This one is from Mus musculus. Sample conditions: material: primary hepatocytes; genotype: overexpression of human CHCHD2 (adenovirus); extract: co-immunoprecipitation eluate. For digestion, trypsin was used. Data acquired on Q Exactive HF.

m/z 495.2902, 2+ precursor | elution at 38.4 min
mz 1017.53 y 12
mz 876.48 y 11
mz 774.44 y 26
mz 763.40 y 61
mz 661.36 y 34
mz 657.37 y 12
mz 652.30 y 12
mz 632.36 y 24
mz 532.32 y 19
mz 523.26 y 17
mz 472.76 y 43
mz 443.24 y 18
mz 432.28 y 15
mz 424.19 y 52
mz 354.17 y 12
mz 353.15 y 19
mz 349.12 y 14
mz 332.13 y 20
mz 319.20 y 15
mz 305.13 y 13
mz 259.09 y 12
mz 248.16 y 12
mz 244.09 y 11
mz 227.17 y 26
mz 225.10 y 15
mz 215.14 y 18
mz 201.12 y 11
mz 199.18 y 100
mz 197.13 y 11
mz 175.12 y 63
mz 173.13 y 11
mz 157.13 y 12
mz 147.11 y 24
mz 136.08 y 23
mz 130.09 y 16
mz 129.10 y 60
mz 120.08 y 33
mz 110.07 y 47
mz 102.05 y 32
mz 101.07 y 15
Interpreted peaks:
m/z 102.05: immonium E
m/z 129.10: y1-H2O
m/z 130.09: y1-NH3
m/z 147.11: y1
m/z 199.18: a2
m/z 227.17: b2
m/z 248.16: y2
m/z 319.20: y3
m/z 332.13: int. MAE
m/z 432.28: y4
m/z 632.36: y6
m/z 763.40: y7
m/z 876.48: y8
Top candidate: IIMAELATK (prob. 99%)
Mods: none
Theoretical neutral mass: 988.5627 Da
Precursor mass error: +3.2 ppm
Neutral mass: 988.566 Da
Order not fixed by the main ion series: A4-E5
Further peaks fit a co-eluting peptide: HSQAVEELADQLEQTKR, charge 4, m/z 496.25; its peaks: y1 175.12, b2 225.10, b3 353.15, b4 424.19, b5 523.26, y4 532.32, b6 652.30, y5 661.36, y6 774.44, y8 1017.53